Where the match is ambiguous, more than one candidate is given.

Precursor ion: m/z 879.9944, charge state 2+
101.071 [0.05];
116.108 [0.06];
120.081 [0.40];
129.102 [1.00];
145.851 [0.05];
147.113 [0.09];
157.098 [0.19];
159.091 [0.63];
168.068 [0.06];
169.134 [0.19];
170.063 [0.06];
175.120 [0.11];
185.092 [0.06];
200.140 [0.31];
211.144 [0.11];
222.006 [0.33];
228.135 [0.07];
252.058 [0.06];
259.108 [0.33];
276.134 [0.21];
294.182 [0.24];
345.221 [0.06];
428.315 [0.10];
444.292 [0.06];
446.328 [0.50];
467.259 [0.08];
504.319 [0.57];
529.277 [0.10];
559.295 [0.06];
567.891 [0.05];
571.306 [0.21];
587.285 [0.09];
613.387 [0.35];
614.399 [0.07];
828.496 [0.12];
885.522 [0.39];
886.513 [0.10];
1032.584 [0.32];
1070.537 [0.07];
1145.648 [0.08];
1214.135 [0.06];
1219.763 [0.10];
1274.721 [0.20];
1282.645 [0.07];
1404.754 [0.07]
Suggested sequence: [Carbamyl]-IAKEEIFGPVQPLFK (99%)
Bonds covered: 9 of 14
Source protein: Aldehyde dehydrogenase X, mitochondrial (ALDH1B1, P30837)
Annotated peaks:
101.071 [0.05] Q immonium;
116.108 [0.06] unassigned;
120.081 [0.40] F immonium;
129.102 [1.00] a1;
145.851 [0.05] unassigned;
147.113 [0.09] y1;
157.098 [0.19] b1;
159.091 [0.63] unassigned;
168.068 [0.06] unassigned;
169.134 [0.19] unassigned;
170.063 [0.06] unassigned;
175.120 [0.11] unassigned;
185.092 [0.06] unassigned;
200.140 [0.31] a2;
211.144 [0.11] PL internal;
222.006 [0.33] unassigned;
228.135 [0.07] b2;
252.058 [0.06] unassigned;
259.108 [0.33] unassigned;
276.134 [0.21] unassigned;
294.182 [0.24] y2;
345.221 [0.06] unassigned;
428.315 [0.10] unassigned;
444.292 [0.06] unassigned;
446.328 [0.50] unassigned;
467.259 [0.08] b4-H2O;
504.319 [0.57] y4;
529.277 [0.10] unassigned;
559.295 [0.06] unassigned;
567.891 [0.05] unassigned;
571.306 [0.21] unassigned;
587.285 [0.09] unassigned;
613.387 [0.35] unassigned;
614.399 [0.07] unassigned;
828.496 [0.12] y7;
885.522 [0.39] y8;
886.513 [0.10] unassigned;
1032.584 [0.32] y9;
1070.537 [0.07] unassigned;
1145.648 [0.08] unassigned;
1214.135 [0.06] unassigned;
1219.763 [0.10] unassigned;
1274.721 [0.20] y11;
1282.645 [0.07] unassigned;
1404.754 [0.07] unassigned

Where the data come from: Organism: Homo sapiens. Recorded for this sample: material: liver tissue; method: LC-MS/MS, Q Exactive HF. Protein cleavage by trypsin. Fragmented by HCD.